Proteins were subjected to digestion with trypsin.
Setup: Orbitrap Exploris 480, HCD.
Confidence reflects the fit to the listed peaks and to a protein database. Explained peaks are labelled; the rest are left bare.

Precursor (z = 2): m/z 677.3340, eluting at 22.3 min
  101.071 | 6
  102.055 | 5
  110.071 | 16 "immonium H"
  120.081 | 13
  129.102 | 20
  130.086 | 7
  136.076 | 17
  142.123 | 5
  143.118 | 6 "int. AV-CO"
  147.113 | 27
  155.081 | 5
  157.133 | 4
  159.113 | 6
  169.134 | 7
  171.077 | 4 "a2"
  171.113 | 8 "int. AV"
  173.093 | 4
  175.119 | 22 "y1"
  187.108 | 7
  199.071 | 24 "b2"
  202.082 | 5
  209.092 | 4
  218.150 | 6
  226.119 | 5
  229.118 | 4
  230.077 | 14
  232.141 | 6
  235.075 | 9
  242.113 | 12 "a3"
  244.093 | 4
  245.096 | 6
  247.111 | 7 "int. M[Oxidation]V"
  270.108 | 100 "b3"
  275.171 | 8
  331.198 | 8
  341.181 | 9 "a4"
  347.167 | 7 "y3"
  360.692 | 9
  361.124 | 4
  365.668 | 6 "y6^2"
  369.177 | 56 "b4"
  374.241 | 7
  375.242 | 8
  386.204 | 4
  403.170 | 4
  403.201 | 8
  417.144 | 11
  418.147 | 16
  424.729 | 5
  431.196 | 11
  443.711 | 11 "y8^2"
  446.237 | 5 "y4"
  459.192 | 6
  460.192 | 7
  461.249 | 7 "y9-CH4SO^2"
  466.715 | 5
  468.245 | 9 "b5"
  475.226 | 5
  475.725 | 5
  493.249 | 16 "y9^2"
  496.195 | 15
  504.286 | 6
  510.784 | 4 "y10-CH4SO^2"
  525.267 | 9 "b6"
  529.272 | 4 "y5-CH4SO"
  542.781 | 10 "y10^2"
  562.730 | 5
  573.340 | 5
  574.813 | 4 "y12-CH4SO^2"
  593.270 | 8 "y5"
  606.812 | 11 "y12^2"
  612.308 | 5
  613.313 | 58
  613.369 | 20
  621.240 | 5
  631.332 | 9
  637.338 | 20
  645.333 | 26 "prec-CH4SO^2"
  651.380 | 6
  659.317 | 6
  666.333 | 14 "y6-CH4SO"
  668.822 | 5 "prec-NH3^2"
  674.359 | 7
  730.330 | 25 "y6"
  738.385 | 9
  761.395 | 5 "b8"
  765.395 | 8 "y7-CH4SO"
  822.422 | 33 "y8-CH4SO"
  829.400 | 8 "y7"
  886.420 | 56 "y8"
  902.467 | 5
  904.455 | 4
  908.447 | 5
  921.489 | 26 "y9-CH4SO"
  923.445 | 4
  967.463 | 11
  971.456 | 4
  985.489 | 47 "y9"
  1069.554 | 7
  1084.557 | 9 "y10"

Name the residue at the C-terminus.
Arginine, written R.

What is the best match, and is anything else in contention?
[Delta:H(2)C(2)]-DGAVVGVHM[Oxidation]VGDR (90%)